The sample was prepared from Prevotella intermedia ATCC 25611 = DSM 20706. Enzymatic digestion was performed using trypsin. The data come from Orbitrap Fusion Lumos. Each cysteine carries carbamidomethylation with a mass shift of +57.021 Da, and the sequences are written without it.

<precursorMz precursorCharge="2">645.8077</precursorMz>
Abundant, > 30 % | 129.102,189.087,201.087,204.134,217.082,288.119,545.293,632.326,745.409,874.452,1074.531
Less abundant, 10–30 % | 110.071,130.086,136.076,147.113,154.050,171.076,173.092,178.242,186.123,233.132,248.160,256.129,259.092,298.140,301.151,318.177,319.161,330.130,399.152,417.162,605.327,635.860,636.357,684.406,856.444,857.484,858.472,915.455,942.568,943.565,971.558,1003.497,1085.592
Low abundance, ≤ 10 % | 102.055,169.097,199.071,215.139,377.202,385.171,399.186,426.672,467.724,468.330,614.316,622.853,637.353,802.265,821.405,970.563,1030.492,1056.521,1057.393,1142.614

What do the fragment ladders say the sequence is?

Precursor: m/z 645.8077; charge: 2+; neutral mass: 1289.601 Da.

y series read C-terminus first; origin at water plus a proton (19.018):
y1 147.113: +128.095 = K
y2 248.160: +101.047 = T
y3 377.202: +129.042 = E
y5 545.293: +168.091 = a gap, perhaps A + P
y6 632.326: +87.033 = S
y7 745.409: +113.083 = L/I
y8 874.452: +129.043 = E
y9 1003.497: +129.045 = E
y10 1074.531: +71.034 = A
MH+ exceeds the last y ion by 216.08, corresponding to a gap, perhaps D + T, or E + S

b ions: N-terminus first, starting mass one proton (1.007):
b2 217.082: +216.075 = a gap, perhaps D + T, or E + S
b3 288.119: +71.037 = A
b4 417.162: +129.043 = E

Reading, N- to C-terminus: [216.075]AEELS[168.091]ETK (unresolved stretches are given as masses). L is written for L/I.

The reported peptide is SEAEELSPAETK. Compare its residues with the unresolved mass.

Gap 216.075 -> SE (216.075)
Gap 168.091 -> PA (168.090)
Its calculated mass is 1289.599 Da, and the precursor gives 1289.601.

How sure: 99%
Interpreted peaks:
| m/z | ion |
|---|---|
| 147.11 | y1 |
| 248.16 | y2 |
| 377.20 | y3 |
| 545.29 | y5 |
| 632.33 | y6 |
| 745.41 | y7 |
| 874.45 | y8 |
| 1003.50 | y9 |
| 1074.53 | y10 |
| 217.08 | b2 |
| 288.12 | b3 |
| 417.16 | b4 |
| 129.10 | y1-H2O |
| 130.09 | y1-NH3 |
| 614.32 | y6-H2O |
| 856.44 | y8-H2O |
| 1056.52 | y10-H2O |
| 199.07 | b2-H2O |
| 399.15 | b4-H2O |
| 189.09 | a2 |
| 169.10 | int. PA |
| 173.09 | int. EA-CO |
| 201.09 | int. EA |
| 256.13 | int. SPA |
| 259.09 | int. EE |
| 298.14 | int. PAE |
| 330.13 | int. EAE |
| 385.17 | int. SPAE |
| 399.19 | int. PAET |
| 102.06 | immonium E |